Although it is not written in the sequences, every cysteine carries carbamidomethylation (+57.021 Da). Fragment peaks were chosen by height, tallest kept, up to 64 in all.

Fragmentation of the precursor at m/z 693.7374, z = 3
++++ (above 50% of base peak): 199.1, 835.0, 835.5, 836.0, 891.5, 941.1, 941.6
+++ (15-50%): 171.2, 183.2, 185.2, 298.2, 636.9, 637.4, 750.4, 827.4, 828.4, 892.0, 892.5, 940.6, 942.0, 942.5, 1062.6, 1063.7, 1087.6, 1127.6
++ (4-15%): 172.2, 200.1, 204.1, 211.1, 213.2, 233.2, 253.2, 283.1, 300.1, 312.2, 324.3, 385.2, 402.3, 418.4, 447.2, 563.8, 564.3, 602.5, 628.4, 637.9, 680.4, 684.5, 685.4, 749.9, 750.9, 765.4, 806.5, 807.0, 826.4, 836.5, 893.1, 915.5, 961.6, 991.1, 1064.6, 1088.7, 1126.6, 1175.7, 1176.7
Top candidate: VVVIGITNRPDVVDNSLLR
Match probability: 90%
PTMs: none
Chemical formula: C91H159N27O28
Precursor mass error: +2.7 ppm
Share of listed intensity explained: 32%
Bonds covered: 8 of 18
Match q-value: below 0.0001
Fragment assignments:
a2	171.2
b2	199.1
b3	298.2
y10++	564.3
y5	602.5
y13++	750.4
y14++	806.5
y15++	835.0
y16++	891.5
y8	915.5
y17++	941.1
y10	1127.6

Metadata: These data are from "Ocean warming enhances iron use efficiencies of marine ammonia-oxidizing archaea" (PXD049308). The biological material was derived from Nitrosopumilus maritimus SCM1. The study asks how growth temperature and iron availability interact to shape iron requirements and iron use efficiency in the marine ammonia-oxidizing archaeon Nitrosopumilus maritimus SCM1. Cultures were grown at 23, 27 and 32 °C under low-iron (250 nM) and high-iron (1.25 µM) conditions, and whole-cell proteomes were compared. Conditions of this sample: strain: SCM1; material: whole cells; medium: trace metal clean medium with 1 mM ammonia. Digestion enzyme: trypsin. Spectrometer: Orbitrap Fusion. Fragment masses are of low resolution, good to about 0.5 m/z.